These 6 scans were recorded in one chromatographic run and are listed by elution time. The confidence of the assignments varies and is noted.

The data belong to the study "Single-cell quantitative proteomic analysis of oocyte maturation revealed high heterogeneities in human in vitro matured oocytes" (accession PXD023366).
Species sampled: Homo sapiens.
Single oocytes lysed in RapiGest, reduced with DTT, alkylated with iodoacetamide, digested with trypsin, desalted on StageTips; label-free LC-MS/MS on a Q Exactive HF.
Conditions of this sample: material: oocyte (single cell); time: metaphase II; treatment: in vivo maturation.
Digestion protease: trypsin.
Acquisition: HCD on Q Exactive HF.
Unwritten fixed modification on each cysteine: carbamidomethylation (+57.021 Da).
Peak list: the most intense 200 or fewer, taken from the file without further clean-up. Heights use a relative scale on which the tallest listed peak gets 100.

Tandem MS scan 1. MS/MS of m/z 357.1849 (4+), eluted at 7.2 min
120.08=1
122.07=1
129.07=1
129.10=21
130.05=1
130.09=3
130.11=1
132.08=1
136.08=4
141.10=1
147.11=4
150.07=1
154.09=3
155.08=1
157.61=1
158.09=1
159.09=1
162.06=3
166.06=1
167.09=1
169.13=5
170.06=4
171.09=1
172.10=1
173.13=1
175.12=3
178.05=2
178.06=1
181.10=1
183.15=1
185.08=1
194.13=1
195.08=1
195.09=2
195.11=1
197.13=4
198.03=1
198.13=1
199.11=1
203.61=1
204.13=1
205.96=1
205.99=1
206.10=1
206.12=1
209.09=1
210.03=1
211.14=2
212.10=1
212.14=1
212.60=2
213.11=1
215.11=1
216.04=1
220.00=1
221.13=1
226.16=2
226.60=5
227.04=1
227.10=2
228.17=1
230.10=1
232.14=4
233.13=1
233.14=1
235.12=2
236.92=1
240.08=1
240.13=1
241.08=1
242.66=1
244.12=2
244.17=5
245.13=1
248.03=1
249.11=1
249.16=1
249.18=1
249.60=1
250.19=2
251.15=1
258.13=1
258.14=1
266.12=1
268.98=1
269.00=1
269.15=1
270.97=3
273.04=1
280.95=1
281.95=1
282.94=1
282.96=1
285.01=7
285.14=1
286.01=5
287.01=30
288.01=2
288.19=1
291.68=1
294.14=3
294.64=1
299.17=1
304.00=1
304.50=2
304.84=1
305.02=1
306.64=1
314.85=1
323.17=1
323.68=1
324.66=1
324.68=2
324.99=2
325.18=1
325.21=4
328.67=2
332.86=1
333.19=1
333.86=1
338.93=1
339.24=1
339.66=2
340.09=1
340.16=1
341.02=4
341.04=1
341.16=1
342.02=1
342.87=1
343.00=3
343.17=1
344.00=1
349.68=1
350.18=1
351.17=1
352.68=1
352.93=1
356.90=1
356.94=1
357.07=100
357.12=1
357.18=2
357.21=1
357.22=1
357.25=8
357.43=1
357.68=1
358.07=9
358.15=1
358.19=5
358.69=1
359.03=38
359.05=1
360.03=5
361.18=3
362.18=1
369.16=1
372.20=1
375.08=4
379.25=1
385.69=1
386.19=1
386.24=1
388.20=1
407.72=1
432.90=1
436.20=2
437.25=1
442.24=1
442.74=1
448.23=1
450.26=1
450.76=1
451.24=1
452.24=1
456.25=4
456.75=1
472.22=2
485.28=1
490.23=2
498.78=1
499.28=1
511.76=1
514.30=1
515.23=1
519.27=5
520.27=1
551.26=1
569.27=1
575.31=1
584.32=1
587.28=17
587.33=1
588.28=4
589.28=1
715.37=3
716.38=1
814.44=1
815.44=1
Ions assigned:
  158.09 y1-NH3
  175.12 y1
  181.10 y3^2
  212.14 b2-CH4SO
  215.11 y2-NH3
  232.14 y2
  233.14 y2+i
  249.11 b4-H2O^2
  249.60 b4-NH3^2
  258.13 b2-H2O
  285.14 y5-H2O^2
  294.14 y5^2
  294.64 y5^2+i
  304.50 y8^3
  304.84 y8^3+i
  306.64 b5^2
  343.17 y3-H2O
  349.68 y6-NH3^2
  350.18 y6-NH3^2+i
  352.68 precursor-H2O^4
  352.93 precursor-NH3^4
  357.18 precursor^4
  361.18 y3
  362.18 y3+i
  386.19 b3-H2O
  407.72 y7^2
  456.25 y8^2
  456.75 y8^2+i
  472.22 y4-H2O
  490.23 y4
  511.76 y9^2
  515.23 b4
  569.27 y5-H2O
  587.28 y5
  588.28 y5+i
  589.28 y5+2i
  715.37 y6
  716.38 y6+i
  814.44 y7
  815.44 y7+i
Best candidate: M[Oxidation]KQE[Dehydrated]PVKPEEGR
Match confidence: high, 85%
Alternatives: -

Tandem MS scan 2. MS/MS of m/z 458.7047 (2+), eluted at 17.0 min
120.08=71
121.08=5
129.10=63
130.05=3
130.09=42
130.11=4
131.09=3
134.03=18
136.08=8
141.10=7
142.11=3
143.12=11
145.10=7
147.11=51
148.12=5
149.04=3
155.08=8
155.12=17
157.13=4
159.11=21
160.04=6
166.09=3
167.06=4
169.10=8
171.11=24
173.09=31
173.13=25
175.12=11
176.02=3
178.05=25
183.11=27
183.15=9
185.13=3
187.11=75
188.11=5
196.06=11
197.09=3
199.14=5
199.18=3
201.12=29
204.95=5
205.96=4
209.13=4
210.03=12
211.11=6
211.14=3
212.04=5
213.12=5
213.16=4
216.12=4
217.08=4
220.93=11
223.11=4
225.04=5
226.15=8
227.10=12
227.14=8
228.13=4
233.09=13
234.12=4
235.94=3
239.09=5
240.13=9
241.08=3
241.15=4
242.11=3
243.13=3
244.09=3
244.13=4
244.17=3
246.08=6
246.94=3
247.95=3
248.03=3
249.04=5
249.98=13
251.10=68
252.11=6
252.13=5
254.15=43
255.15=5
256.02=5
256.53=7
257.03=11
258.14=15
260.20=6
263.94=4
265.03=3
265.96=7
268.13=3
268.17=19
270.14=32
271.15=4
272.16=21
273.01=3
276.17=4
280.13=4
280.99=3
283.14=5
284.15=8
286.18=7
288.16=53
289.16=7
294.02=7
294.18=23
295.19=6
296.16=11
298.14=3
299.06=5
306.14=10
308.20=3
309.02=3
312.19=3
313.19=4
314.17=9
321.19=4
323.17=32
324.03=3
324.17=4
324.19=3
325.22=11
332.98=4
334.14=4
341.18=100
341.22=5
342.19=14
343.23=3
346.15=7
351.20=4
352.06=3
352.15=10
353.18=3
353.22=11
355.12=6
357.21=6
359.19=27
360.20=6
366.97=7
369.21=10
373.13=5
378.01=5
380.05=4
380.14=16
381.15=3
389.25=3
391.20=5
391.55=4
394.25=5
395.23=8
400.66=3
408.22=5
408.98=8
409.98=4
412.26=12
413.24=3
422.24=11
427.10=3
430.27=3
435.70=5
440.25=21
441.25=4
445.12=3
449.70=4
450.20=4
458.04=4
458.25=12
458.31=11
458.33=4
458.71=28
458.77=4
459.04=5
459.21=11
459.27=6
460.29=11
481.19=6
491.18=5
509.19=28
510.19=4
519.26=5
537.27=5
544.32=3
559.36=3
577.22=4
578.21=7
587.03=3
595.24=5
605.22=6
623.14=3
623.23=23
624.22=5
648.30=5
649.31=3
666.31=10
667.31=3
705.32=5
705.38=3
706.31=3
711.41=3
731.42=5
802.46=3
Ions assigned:
  120.08 imm F
  121.08 imm F+i
  129.10 y1-H2O
  130.09 y1-NH3
  130.11 y1-H2O+i
  131.09 y1-NH3+i
  136.08 imm Y
  147.11 y1
  148.12 y1+i
  217.08 b2
  276.17 y2-H2O
  294.18 y2
  295.19 y2+i
  352.15 a3
  380.14 b3
  381.15 b3+i
  422.24 y3
  449.70 precursor-H2O^2
  450.20 precursor-NH3^2
  458.71 precursor^2
  459.21 precursor^2+i
  519.26 y4-H2O
  537.27 y4
  595.24 a5
  605.22 b5-H2O
  623.23 b5
Best candidate: ESYDQFK
Match confidence: low, 50%
Alternatives: -

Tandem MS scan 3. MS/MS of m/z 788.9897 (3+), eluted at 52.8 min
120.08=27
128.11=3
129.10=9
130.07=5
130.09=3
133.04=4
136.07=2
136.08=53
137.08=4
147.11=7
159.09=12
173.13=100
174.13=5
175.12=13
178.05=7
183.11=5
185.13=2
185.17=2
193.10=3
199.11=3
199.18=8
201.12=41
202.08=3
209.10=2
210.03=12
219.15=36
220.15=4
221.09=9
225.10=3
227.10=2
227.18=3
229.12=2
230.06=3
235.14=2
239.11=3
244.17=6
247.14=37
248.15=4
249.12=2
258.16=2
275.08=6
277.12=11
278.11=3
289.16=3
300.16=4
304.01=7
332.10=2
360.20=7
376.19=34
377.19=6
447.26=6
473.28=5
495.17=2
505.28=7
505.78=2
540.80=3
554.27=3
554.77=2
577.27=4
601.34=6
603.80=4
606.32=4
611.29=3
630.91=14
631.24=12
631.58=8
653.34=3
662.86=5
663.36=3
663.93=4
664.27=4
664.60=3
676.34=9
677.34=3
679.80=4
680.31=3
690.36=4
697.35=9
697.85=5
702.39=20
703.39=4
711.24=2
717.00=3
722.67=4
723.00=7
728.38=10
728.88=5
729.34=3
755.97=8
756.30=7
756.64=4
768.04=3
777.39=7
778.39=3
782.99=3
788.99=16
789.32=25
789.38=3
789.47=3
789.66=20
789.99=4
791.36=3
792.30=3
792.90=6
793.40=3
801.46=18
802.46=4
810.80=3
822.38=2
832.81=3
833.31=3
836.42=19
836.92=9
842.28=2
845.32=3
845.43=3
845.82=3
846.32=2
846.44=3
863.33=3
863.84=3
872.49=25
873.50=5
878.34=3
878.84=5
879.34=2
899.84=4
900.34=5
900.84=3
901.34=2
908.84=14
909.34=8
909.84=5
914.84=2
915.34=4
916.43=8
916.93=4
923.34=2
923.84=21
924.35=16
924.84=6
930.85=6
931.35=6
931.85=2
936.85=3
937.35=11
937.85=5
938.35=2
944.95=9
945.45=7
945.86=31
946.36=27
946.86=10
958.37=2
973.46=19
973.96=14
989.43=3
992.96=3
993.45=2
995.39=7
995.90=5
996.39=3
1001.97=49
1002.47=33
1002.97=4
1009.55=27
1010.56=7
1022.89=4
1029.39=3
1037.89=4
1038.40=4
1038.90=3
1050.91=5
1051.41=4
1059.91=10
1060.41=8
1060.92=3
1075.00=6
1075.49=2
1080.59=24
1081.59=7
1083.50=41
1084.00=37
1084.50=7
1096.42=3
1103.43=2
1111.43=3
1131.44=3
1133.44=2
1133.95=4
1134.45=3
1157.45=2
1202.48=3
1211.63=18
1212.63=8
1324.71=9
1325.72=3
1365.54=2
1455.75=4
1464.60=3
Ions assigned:
  120.08 imm F
  133.04 imm C(cam)
  175.12 y1
  219.15 a2
  220.15 a2+i
  247.14 b2
  248.15 b2+i
  289.16 y2
  376.19 b3
  377.19 b3+i
  577.27 y5
  663.93 y17^3
  664.27 y17^3+i
  664.60 y17^3+2i
  676.34 y6
  677.34 y6+i
  755.97 y19^3
  756.30 y19^3+i
  756.64 y19^3+2i
  782.99 precursor-H2O^3
  788.99 precursor^3
  789.32 precursor^3+i
  789.66 precursor^3+2i
  789.99 precursor^3+3i
  791.36 y7
  936.85 y16-H2O^2
  937.35 y16-NH3^2
  937.85 y16-NH3^2+i
  938.35 y16-NH3^2+2i
  945.86 y16^2
  946.36 y16^2+i
  946.86 y16^2+2i
  995.39 y17^2
  995.90 y17^2+i
  996.39 y17^2+2i
  1050.91 y18-H2O^2
  1051.41 y18-H2O^2+i
  1059.91 y18^2
  1060.41 y18^2+i
  1060.92 y18^2+2i
  1111.43 y9
  1133.44 y19^2
  1133.95 y19^2+i
  1134.45 y19^2+2i
Best candidate: VFEVPEMSPVTCCDVSSNNR, carrying a calcium ion in place of two protons (+37.947 Da) at an undetermined site
Match confidence: low, 40%
Alternatives: -

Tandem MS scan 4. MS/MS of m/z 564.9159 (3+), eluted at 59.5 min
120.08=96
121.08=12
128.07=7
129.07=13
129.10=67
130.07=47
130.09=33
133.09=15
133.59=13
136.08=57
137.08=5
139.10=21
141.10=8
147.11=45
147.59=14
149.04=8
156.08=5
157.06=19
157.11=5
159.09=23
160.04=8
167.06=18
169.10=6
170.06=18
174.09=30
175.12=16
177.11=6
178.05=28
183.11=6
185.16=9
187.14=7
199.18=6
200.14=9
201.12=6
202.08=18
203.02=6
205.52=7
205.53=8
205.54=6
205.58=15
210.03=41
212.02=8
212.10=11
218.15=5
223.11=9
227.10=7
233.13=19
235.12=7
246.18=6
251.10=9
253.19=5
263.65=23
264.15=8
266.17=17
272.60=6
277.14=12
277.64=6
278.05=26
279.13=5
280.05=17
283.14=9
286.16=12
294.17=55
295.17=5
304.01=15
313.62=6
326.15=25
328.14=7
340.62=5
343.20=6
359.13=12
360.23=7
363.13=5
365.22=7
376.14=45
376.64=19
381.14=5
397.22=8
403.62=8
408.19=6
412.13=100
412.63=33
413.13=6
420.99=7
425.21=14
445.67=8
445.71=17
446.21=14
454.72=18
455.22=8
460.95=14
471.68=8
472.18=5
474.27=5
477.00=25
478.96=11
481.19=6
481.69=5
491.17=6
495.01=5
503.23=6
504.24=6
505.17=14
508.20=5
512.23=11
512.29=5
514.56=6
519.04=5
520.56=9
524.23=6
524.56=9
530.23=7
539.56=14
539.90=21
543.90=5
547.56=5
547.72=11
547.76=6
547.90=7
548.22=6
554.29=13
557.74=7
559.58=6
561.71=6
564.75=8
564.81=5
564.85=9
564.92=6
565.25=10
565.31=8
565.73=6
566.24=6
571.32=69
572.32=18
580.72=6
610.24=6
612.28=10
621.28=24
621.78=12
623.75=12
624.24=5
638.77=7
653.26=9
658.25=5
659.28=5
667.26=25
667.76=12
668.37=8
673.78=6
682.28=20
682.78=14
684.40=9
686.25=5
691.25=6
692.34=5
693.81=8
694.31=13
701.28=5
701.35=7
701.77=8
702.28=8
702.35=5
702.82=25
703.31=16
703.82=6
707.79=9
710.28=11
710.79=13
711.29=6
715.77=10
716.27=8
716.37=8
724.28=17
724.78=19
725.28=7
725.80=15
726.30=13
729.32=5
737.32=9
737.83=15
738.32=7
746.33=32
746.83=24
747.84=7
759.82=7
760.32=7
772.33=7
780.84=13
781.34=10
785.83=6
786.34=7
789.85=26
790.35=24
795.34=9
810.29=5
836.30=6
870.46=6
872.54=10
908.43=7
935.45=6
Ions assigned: no ion series assigned
Best candidate: none found

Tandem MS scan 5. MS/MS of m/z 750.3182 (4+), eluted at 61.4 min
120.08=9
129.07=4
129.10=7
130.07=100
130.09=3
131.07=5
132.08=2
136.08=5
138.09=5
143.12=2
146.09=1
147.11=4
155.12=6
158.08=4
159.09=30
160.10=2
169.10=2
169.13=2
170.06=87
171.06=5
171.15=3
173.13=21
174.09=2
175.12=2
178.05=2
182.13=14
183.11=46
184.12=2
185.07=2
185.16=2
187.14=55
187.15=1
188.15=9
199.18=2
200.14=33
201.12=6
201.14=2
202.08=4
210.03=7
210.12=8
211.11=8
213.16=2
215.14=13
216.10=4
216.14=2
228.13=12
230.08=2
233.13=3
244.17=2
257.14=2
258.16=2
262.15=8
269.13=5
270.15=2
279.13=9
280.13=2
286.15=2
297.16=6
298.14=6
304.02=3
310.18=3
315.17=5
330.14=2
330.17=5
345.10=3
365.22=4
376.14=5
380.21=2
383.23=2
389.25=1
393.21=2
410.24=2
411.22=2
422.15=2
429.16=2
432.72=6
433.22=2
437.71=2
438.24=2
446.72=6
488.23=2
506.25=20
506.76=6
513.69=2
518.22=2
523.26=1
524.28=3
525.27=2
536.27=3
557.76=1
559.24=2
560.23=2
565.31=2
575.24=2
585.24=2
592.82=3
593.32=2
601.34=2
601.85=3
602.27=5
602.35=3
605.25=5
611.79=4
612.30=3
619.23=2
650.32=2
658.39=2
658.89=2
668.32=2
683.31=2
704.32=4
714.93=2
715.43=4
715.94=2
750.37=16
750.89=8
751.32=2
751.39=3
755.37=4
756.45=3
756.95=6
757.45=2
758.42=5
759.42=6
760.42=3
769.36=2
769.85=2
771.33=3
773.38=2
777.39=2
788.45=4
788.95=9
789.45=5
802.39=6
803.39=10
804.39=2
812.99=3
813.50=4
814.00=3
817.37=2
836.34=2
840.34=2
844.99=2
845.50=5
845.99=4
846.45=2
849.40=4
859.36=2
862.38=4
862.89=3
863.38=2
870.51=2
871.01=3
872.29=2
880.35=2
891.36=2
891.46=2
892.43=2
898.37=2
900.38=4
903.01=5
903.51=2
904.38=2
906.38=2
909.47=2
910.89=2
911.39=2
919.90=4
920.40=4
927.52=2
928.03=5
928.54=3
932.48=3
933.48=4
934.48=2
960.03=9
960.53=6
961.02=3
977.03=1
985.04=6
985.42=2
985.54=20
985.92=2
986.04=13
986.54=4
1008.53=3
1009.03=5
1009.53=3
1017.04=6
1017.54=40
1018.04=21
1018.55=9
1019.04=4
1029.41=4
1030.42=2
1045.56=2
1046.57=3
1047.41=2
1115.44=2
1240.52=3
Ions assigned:
  129.10 y1-H2O
  130.09 y1-NH3
  136.08 imm Y
  147.11 y1
  159.09 imm W
  160.10 imm W+i
  169.10 b3-H2O^2
  211.11 y3-H2O^2
  310.18 y2
  536.27 y4
  592.82 y10^2
  593.32 y10^2+i
  650.32 y5
  769.36 y12^2
  769.85 y12^2+i
  771.33 b6
  862.38 y14^2
  862.89 y14^2+i
  863.38 y14^2+2i
  891.46 y7
  900.38 b7
  910.89 y15-H2O^2
  911.39 y15-H2O^2+i
  919.90 y15^2
  920.40 y15^2+i
  985.42 y16^2
  985.92 y16^2+i
  1029.41 b8
  1030.42 b8+i
Best candidate: KPEDWDEEMDGEWEPPVIQNPEYK, carrying a calcium ion in place of two protons (+37.947 Da) at an undetermined site
Match confidence: low, 40%
Alternatives: -

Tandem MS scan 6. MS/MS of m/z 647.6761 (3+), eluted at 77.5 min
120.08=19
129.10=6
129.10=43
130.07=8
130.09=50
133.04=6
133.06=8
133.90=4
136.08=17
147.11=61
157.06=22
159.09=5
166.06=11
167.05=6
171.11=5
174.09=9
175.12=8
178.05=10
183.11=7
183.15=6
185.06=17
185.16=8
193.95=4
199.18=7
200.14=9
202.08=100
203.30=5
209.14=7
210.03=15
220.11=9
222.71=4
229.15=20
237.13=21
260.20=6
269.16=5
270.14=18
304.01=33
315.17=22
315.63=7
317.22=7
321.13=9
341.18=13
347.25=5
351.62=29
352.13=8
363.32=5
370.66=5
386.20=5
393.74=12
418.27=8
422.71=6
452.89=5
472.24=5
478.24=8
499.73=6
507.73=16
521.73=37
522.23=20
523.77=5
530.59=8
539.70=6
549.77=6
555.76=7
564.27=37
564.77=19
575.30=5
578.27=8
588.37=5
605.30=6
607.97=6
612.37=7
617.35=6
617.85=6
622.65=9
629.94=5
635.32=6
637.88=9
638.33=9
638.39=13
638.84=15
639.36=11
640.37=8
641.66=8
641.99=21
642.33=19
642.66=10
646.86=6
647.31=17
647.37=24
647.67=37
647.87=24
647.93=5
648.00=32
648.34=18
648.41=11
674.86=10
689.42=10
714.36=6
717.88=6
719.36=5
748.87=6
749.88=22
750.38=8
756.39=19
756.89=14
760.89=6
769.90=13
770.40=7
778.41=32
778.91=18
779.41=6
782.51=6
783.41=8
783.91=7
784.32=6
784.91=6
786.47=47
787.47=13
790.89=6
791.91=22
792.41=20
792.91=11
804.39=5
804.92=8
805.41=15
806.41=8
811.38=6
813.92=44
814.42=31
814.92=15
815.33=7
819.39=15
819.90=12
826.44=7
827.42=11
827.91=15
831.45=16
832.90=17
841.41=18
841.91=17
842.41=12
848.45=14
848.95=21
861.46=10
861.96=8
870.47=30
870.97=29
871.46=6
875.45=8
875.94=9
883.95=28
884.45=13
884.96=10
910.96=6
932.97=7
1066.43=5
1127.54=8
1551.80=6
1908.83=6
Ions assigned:
  129.10 y1-H2O
  130.09 y1-NH3
  136.08 imm Y
  147.11 y1
  174.09 a2
  185.06 b2-NH3
  202.08 b2
  260.20 y2
  315.17 b3
  317.22 y3
  386.20 b4
  393.74 y8^2
  418.27 y4
  588.37 y6
  641.66 precursor-H2O^3
  641.99 precursor-NH3^3
  642.33 precursor-NH3^3+i
  642.66 precursor-NH3^3+2i
  647.67 precursor^3
  648.00 precursor^3+i
  648.34 precursor^3+2i
  689.42 y7
  769.90 y14-NH3^2
  770.40 y14-NH3^2+i
  778.41 y14^2
  778.91 y14^2+i
  779.41 y14^2+2i
  786.47 y8
  787.47 y8+i
  804.92 y15-H2O^2
  805.41 y15-NH3^2
  813.92 y15^2
  814.42 y15^2+i
  814.92 y15^2+2i
  815.33 b7
  861.46 y16-H2O^2
  861.96 y16-H2O^2+i
  870.47 y16^2
  870.97 y16^2+i
  871.46 y16^2+2i
Best candidate: SNLAYDIVQLPTGLTGIK plus a potassium ion in place of a proton (+37.956 Da), site not determined
Match confidence: high, 90%
Alternatives: -